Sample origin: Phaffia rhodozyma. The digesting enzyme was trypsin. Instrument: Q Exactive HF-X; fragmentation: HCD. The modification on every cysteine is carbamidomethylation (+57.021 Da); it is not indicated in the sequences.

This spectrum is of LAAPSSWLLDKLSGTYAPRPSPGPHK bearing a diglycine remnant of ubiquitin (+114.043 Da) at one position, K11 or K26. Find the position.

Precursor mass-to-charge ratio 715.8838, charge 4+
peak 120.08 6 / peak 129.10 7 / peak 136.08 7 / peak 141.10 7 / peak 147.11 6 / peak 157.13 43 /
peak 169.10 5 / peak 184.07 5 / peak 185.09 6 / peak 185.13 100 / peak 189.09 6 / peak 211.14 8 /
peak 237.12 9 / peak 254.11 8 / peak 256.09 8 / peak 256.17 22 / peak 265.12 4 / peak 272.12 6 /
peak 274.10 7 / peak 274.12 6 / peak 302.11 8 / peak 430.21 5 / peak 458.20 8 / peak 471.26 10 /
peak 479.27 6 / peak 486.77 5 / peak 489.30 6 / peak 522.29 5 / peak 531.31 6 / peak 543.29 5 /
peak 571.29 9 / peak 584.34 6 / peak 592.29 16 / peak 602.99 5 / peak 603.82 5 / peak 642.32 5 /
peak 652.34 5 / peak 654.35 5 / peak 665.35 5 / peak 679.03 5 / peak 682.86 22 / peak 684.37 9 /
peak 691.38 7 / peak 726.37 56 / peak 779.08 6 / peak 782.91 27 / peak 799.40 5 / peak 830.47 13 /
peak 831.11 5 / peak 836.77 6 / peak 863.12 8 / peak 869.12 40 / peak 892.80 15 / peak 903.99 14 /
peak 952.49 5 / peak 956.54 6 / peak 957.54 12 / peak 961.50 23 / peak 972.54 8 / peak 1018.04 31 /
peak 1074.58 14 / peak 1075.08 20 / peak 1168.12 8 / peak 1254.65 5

The site is K11, that is, LAAPSSWLLDK[GG]LSGTYAPRPSPGPHK. K11 fits y13²⁺ at 682.86, y14²⁺ at 726.37 and y15²⁺ at 782.91; the alternative, K26, fails to.

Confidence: firm
Annotation:
147.11 y1
972.54 y9
486.77 y9²⁺
522.29 y10²⁺
603.82 y11²⁺
654.35 y12²⁺
682.86 y13²⁺
726.37 y14²⁺
782.91 y15²⁺
903.99 y16²⁺
602.99 y16³⁺
961.50 y17²⁺
1018.04 y18²⁺
679.03 y18³⁺
1074.58 y19²⁺
1254.65 y22²⁺
836.77 y22³⁺
869.12 y23³⁺
892.80 y24³⁺
185.13 b2
256.17 b3
129.10 y1-H2O
952.49 y17-H2O²⁺
157.13 a2
141.10 int AP-CO
169.10 int AP
185.09 int PS
237.12 int TY-CO
254.11 int PSS-H2O
265.12 int TY
272.12 int PSS
274.12 int SW
458.20 int PSSW
471.26 int LDK[GG]
571.29 int PSSWL
584.34 int LLDK[GG]
684.37 int PSSWLL
136.08 Imm-Y
1075.08 y19²⁺ isotope